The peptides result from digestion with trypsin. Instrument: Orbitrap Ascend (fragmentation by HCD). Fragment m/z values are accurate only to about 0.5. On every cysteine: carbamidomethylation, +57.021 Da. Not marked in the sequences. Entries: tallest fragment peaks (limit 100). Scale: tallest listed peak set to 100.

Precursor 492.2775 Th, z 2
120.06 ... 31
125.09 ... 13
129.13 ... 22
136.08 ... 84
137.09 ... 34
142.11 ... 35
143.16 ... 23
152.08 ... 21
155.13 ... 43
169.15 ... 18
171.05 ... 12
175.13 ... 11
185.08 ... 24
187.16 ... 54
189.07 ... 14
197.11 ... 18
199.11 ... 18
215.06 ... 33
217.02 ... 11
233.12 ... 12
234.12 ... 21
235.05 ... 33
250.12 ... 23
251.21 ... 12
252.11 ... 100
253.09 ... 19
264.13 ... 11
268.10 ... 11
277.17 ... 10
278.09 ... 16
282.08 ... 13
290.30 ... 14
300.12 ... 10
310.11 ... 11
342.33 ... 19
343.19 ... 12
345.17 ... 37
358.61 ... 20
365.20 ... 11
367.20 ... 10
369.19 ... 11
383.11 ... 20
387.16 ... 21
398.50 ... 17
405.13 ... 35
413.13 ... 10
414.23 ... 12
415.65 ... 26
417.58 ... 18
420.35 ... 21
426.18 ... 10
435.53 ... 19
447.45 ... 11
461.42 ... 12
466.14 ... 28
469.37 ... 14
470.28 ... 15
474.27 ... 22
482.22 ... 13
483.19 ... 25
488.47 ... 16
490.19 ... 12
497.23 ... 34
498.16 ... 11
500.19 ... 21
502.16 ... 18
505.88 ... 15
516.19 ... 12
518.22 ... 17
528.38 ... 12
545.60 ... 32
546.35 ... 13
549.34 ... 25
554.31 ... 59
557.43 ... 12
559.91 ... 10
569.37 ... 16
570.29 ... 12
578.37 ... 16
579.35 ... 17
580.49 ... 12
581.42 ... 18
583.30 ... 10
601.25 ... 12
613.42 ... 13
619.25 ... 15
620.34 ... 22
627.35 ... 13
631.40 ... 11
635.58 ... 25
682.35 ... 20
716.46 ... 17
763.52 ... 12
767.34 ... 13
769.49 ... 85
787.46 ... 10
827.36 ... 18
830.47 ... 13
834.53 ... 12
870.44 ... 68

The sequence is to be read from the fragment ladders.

The uncharged mass of the precursor at m/z 492.2775 (2+) is 982.540 Da.

Series: y; read from: C-terminus; start: water plus a proton (19.018):
y ion 155.13: +136.11 = a stretch of undetermined residues
y ion 252.11: +96.98 = P
y ion 365.20: +113.09 = L/I
y ion 682.35: +317.15 = a gap that fits M + W (order open)
y ion 769.49: +87.14 = S
y ion 870.44: +100.95 = T
From the last y ion to the whole peptide (MH+): 113.11 = L/I

Stepping through the b ions from the N-terminus, beginning from a proton (1.007):
b2 215.06: +214.05 = a gap that fits D + V, or L/I + T (order open)
b ion 518.22: +303.16 = a gap that fits F + R, or M(+15.99) + R (order open)
b ion 619.25: +101.03 = T
Spacing between the final b ion and MH+ minus water: 346.29 = a gap that fits C(+57.02) + W (order open)

Given the precursor mass, the b ion at 518.22 and the y ion at 682.35 break bonds that are 216.02 apart: a gap that fits D + T, or E + S (order open)

These steps get as far as LTS[216.02 Da]TLP[136.11 Da], leaving the gaps open. Leu and Ile weigh the same, so both are written L.

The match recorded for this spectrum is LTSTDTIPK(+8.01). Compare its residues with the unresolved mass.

TD accounts for the 216.02 gap (calc. 216.075).
K(+8.01) accounts for the 136.11 gap (calc. 136.109).
Whole peptide: calculated 982.543 Da, measured 982.540.

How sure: secure, 99%
Marked peaks: 155.13 y1, 252.11 y2, 365.20 y3, 682.35 y6, 769.49 y7, 870.44 y8, 215.06 b2, 518.22 b5, 619.25 b6, 197.11 b2-H2O, 500.19 b5-H2O, 601.25 b6-H2O, 187.16 a2, 483.19 parent-H2O++